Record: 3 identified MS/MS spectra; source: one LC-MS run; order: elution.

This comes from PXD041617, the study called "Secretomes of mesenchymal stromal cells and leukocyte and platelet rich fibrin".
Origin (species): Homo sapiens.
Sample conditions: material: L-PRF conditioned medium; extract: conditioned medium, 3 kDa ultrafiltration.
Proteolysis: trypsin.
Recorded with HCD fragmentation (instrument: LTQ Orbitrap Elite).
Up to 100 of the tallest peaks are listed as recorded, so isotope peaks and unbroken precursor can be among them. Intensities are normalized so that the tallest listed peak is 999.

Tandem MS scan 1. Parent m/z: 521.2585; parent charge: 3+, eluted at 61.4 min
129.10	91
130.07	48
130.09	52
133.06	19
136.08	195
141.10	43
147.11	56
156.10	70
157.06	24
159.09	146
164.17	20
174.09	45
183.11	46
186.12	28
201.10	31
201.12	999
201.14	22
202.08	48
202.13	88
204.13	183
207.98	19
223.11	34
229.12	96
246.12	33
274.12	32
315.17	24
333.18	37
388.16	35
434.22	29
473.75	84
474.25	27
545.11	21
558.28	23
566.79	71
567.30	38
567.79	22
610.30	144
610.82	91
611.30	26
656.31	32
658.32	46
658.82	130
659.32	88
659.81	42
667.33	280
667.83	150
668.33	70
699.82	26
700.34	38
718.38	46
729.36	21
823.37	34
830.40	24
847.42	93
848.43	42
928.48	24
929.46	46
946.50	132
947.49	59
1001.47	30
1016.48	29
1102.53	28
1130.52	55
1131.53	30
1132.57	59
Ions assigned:
y1: 147.11
y2: 204.13
y3: 333.18
y4: 434.22
y6: 718.38
y7: 847.42
y8: 946.50
y8(2+): 473.75
y9: 1132.57
y9(2+): 566.79
y10(2+): 610.30
y11(2+): 667.33
b2: 229.12
y1-H2O: 129.10
y1-NH3: 130.09
y2-H2O: 186.12
y7-NH3: 830.40
y8-H2O: 928.48
y8-NH3: 929.46
y9-NH3(2+): 558.28
y11-H2O(2+): 658.32
y11-NH3(2+): 658.82
b12-NH3(2+): 699.82
a2: 201.12
a3: 315.17
int(NS-CO): 174.09
int(NS): 202.08
int(SW-CO): 246.12
int(SW): 274.12
int(NSW): 388.16
immonium W: 159.09
a2 iso1: 202.13
y8(2+) iso1: 474.25
y9(2+) iso1: 567.30
y9(2+) iso2: 567.79
y11(2+) iso1: 667.83
y11(2+) iso2: 668.33
y7 iso1: 848.43
y8 iso1: 947.49
Putative IDs:
#1 DINSWVERQTEGK (0.99)
Modified residues: none; Error: +0.3 ppm; Cleavages seen: 10 of 12; Stretches of unproven order: D1-I2, R8-Q9

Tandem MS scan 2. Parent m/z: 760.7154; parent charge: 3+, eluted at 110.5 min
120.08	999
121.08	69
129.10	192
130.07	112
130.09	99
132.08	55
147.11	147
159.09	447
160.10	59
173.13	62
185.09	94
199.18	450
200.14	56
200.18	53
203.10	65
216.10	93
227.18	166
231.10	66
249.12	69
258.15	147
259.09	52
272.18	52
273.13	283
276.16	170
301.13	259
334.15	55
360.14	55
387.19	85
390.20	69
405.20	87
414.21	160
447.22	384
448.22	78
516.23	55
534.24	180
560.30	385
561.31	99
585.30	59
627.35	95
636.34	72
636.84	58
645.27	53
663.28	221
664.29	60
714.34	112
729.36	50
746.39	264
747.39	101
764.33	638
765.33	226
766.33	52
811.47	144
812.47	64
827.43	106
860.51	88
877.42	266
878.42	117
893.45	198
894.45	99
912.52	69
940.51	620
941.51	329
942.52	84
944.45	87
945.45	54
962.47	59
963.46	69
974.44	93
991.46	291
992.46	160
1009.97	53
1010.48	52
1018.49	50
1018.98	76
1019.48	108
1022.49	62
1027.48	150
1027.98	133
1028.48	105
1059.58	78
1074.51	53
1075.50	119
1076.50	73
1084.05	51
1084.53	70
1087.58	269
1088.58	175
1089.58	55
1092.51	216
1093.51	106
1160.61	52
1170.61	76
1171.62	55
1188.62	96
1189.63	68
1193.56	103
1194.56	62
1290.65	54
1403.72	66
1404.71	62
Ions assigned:
y1: 147.11
y2: 276.16
y3: 405.20
y3(2+): 203.10
y4: 534.24
y5: 663.28
y6: 764.33
y7: 877.42
y8: 991.46
y9: 1092.51
y10: 1193.56
y17(2+): 1027.48
b2: 227.18
b5: 627.35
b7: 811.47
b8: 940.51
b9: 1087.58
b10: 1188.62
b12: 1403.72
y1-H2O: 129.10
y1-NH3: 130.09
y2-H2O: 258.15
y3-H2O: 387.19
y4-H2O: 516.23
y5-H2O: 645.27
y17-NH3(2+): 1018.98
b10-H2O: 1170.61
b11-H2O(2+): 636.34
a2: 199.18
a8: 912.52
a9: 1059.58
int(TN): 216.10
int(TE): 231.10
int(FT): 249.12
int(EE): 259.09
int(TEE): 360.14
immonium F: 120.08
immonium F iso1: 121.08
a2 iso1: 200.18
b11-H2O(2+) iso1: 636.84
y5 iso1: 664.29
y6 iso1: 765.33
y6 iso2: 766.33
b7 iso1: 812.47
y7 iso1: 878.42
b8 iso1: 941.51
b8 iso2: 942.52
y8 iso1: 992.46
y17-NH3(2+) iso1: 1019.48
y17(2+) iso1: 1027.98
y17(2+) iso2: 1028.48
b9 iso1: 1088.58
b9 iso2: 1089.58
y9 iso1: 1093.51
b10-H2O iso1: 1171.62
b10 iso1: 1189.63
y10 iso1: 1194.56
b12 iso1: 1404.71
Putative IDs:
#1 LLEDRIAEFTTNLTEEEEK (0.99)
Modified residues: none; Error: +3.3 ppm; Cleavages seen: 14 of 18; Stretches of unproven order: E3-R5, I6-A7
Another precursor seems to contribute: NWIQYKEGFGHLSPTGTTEFWLGNEK, 4+, precursor 760.62. Ions: b2 301.13, y3 390.20, b3 414.21, y4 447.22, y5 560.30, y6 746.39, y7 893.45, b7 962.47, y8 1022.49

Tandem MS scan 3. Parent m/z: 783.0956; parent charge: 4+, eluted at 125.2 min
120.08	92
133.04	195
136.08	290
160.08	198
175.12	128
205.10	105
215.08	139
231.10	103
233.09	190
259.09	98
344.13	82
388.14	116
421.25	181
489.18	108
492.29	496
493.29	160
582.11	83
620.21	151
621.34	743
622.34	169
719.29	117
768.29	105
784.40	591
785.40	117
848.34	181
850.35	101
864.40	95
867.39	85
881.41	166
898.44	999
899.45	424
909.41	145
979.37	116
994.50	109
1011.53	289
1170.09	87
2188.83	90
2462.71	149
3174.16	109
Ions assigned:
y1: 175.12
y3: 421.25
y4: 492.29
y5: 621.34
y7: 898.44
y8: 1011.53
b2: 233.09
b6: 719.29
b7: 848.34
b8: 979.37
y7-NH3: 881.41
y8-NH3: 994.50
b2-H2O: 215.08
b3-H2O: 344.13
a2: 205.10
int(TE): 231.10
int(EE): 259.09
int(EEE): 388.14
immonium F: 120.08
immonium C(cam): 133.04
immonium Y: 136.08
y4 iso1: 493.29
y5 iso1: 622.34
y7 iso1: 899.45
Putative IDs:
#1 MTEEEVEMLVAGHEDSNGC(+57.02)INYEAFVR (0.90)
Modified residues: carbamidomethylation on C19; Error: +0.2 ppm; Cleavages seen: 10 of 26; Stretches of unproven order: M1-T2, E3-V6, L9-C19, N21-Y22, F25-V26